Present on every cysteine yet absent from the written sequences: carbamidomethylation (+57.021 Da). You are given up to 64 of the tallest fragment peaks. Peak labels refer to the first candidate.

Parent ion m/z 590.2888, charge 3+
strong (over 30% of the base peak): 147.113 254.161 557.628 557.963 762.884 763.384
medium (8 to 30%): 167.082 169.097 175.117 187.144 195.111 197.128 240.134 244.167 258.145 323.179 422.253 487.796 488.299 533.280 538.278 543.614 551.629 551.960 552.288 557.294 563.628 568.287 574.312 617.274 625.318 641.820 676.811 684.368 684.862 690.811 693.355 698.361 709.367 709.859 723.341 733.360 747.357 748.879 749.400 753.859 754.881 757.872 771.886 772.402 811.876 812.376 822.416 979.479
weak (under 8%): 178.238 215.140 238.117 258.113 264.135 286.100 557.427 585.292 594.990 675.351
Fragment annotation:
ion	m/z
y_1+	147.11
y_10++	625.32
b_2+	254.16
b_5+	617.27
b_11++	690.81
b_12++	747.36
b_13++	811.88
y_2-H2O+	258.15
y_12-H3PO4++	709.37
b_3-H3PO4+	323.18
b_4-H3PO4+	422.25
b_10-H3PO4++	568.29
b_11-H3PO4++	641.82
b_12-H3PO4++	698.36
b_13-H3PO4++	762.88
p-H3PO4+++	557.63
p-H3PO4+++ isotope	557.96
b_13-H3PO4++ isotope	763.38
Peptide: RPS(ph)VPMAREEFLEK [99%]
Molecular formula: C74H122N21O25PS
Calculated mass: 1767.8379 Da
Precursor mass error: +3.8 ppm
Cleavages seen: 6 of 13
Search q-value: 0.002
Protein: Tubulin polyglutamylase complex subunit 1 (Tpgs1, Q99MS8)
Location: 277-290
Protein's organism: Mus musculus
Precursor neutral mass: 1767.845 Da
Stretches of unproven order: R1-P2, S3-V4, M6-F11

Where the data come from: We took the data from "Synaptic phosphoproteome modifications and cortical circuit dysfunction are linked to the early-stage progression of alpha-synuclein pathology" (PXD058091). The sample was obtained from Mus musculus. Experimental condition: strain: C57; material: sensorimotor cortex homogenate; treatment: alpha-synuclein preformed fibrils; time: 3 months post-injection; extract: phosphopeptide enrichment (PolyMAC). Proteins were digested with trypsin. The mass spectrometer used was Orbitrap Fusion Lumos, with HCD as the fragmentation method.